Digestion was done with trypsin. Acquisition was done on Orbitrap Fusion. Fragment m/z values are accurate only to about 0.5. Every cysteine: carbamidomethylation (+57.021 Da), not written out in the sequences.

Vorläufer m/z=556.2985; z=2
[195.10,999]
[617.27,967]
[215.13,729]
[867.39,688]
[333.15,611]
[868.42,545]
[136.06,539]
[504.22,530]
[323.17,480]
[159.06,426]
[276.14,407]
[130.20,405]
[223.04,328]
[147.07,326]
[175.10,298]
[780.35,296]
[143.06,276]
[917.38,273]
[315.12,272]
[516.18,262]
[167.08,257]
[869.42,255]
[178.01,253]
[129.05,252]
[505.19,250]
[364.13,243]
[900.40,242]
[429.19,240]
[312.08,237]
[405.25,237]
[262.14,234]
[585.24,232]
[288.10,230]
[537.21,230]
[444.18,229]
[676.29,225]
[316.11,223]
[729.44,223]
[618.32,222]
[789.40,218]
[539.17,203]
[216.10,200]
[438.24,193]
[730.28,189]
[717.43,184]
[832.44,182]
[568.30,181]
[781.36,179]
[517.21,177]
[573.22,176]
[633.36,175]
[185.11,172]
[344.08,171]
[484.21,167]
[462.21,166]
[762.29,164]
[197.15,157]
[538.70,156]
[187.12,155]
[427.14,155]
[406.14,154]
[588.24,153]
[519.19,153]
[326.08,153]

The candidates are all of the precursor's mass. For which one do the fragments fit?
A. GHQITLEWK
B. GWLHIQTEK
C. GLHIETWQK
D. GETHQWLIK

Option A: GHQITLEWK. b and y ions with a match: 11 for A, 5 for B, 3 for C and 5 for D.

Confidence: 0.99
Assignments:
m/z 147.07: y1
m/z 333.15: y2
m/z 462.21: y3
m/z 288.10: y4(2+)
m/z 676.29: y5
m/z 789.40: y6
m/z 917.38: y7
m/z 195.10: b2
m/z 323.17: b3
m/z 537.21: b5
m/z 129.05: y1-H2O
m/z 315.12: y2-H2O
m/z 444.18: y3-H2O
m/z 519.19: b5-H2O
m/z 167.08: a2
m/z 159.06: Imm-W